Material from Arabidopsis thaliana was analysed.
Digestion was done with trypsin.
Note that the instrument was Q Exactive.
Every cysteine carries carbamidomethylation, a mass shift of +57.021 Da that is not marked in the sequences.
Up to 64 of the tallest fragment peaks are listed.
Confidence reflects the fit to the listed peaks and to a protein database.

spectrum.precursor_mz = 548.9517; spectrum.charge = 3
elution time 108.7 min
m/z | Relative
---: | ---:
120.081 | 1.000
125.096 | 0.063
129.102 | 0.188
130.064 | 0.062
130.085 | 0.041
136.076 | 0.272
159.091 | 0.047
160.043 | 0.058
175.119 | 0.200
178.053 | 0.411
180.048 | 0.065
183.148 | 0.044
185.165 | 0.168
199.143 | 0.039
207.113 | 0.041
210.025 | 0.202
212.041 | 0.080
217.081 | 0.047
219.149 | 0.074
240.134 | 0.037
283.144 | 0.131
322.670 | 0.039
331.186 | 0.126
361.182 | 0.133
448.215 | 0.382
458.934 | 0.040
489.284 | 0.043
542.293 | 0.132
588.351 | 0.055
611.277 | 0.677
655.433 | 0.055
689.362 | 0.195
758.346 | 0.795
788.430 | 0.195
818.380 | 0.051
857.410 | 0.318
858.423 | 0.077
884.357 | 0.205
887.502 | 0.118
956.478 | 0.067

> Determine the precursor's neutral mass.
From (m/z − 1.00728) × 3 we get 1643.833 Da.

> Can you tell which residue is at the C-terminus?
Arginine, symbol R.

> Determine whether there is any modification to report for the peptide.
No modification to report.

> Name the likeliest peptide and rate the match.
AEKNVFVVFYSGER (almost certain, 99%)

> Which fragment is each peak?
{"y1": 175.119, "y3": 361.182, "y4": 448.215, "y5": 611.277, "y6": 758.346, "y7": 857.410, "y8": 956.478, "b5": 542.293, "b6": 689.362, "b7": 788.430, "b8": 887.502, "int VV": 199.143, "int KNVF": 489.284, "F immonium": 120.081, "Y immonium": 136.076}

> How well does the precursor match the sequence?
We calculate m/z 548.9509, so the error is +1.5 ppm.